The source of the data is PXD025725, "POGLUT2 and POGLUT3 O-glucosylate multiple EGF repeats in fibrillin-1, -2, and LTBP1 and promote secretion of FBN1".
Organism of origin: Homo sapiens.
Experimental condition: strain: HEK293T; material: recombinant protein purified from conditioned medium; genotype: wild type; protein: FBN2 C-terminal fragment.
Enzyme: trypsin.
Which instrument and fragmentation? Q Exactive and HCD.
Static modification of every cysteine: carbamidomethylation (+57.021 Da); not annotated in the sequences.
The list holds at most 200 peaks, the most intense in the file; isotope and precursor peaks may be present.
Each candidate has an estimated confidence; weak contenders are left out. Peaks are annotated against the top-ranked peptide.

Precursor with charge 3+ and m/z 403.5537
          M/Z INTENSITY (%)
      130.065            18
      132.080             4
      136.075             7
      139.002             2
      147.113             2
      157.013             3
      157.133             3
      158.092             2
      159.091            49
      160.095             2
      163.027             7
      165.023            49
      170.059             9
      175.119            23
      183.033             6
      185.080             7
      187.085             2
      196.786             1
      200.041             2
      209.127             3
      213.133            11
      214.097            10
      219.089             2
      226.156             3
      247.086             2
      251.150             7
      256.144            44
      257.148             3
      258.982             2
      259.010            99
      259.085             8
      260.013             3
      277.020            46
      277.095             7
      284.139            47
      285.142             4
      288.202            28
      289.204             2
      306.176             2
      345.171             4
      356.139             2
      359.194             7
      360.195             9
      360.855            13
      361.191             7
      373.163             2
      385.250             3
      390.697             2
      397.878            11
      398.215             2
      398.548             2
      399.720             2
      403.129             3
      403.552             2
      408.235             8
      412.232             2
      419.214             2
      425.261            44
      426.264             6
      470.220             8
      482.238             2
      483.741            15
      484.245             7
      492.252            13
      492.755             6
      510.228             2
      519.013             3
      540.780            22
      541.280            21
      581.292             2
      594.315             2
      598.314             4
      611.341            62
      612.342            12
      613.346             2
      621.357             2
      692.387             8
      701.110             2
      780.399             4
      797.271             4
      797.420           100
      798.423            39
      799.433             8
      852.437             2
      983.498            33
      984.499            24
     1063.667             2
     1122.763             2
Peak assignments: y(1)-NH3 (158.09) | Imm-W (159.09) | Imm-W iso1 (160.10) | y(1) (175.12) | b(2)-NH3 (209.13) | y(3) 2+ (213.13) | b(2) (226.16) | int. HL (251.15) | int. PW-CO (256.14) | int. PW-CO iso1 (257.15) | int. PW (284.14) | int. PW iso1 (285.14) | y(2) (288.20) | y(2) iso1 (289.20) | y(4) 2+ (306.18) | int. WW-CO (345.17) | y(7) 3+ (360.86) | y(7) 3+ iso1 (361.19) | int. WW (373.16) | y(5)-NH3 2+ (390.70) | precursor-NH3 3+ (397.88) | precursor-NH3 3+ iso1 (398.22) | precursor-NH3 3+ iso2 (398.55) | precursor 3+ (403.55) | y(3)-NH3 (408.24) | b(3) (412.23) | y(3) (425.26) | y(3) iso1 (426.26) | int. PWW (470.22) | y(6)-NH3 2+ (483.74) | y(6)-NH3 2+ iso1 (484.25) | y(6) 2+ (492.25) | y(6) 2+ iso1 (492.76) | int. WWH (510.23) | y(7) 2+ (540.78) | y(7) 2+ iso1 (541.28) | b(4)-NH3 (581.29) | y(4)-NH3 (594.32) | b(4) (598.31) | y(4) (611.34) | y(4) iso1 (612.34) | y(4) iso2 (613.35) | y(5)-NH3 (780.40) | y(5) (797.42) | y(5) iso1 (798.42) | y(5) iso2 (799.43) | y(6) (983.50) | y(6) iso1 (984.50)
Peptide call: KPWWWHLR
Probability correct: 99%
Alternatives: none in contention
Formula: C62H81N17O9
Monoisotopic mass: 1207.6403 Da
Precursor mass error: -0.9 ppm
Share of listed intensity explained: 67%
Cleavages seen: 7 of 7
Species: Homo sapiens